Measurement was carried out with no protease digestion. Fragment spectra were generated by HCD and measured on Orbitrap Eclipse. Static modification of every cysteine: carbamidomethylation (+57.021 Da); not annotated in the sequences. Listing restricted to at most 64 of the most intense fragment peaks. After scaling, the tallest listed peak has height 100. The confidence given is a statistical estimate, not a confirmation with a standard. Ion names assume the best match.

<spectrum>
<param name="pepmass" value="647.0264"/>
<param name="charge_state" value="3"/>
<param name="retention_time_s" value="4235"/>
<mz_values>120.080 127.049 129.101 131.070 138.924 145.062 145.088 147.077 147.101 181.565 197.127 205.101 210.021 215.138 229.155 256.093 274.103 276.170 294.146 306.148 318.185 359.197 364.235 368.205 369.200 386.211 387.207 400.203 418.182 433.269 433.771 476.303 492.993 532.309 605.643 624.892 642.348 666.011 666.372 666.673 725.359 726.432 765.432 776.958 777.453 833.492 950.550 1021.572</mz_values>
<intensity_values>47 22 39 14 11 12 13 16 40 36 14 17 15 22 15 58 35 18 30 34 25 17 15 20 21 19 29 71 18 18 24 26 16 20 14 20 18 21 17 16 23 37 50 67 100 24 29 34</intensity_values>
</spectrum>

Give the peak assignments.
F immonium (120.080); b2-H2O+ (127.049); b2+ (145.062); y1+ (147.077); b3-H2O+ (256.093); b3+ (274.103); y2+ (294.146); internal TGF (306.148); internal GFL (318.185); y13++ (726.432); y6+ (765.432); y14++ (776.958); y14++ isotope (777.453); y15++ (833.492); y8+ (950.550); y9+ (1021.572)

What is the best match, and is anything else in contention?
- GSEITGFLLAGKPVFKFQ, probability 99%

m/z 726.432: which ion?
The ion y13++ accounts for m/z 726.432: the last 13 residues (GFLLAGKPVFKFQ), charge 2+.

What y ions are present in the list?
y1, y2, y6, y8, y9, y13, y14 and y15.

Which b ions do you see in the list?
b2 and b3.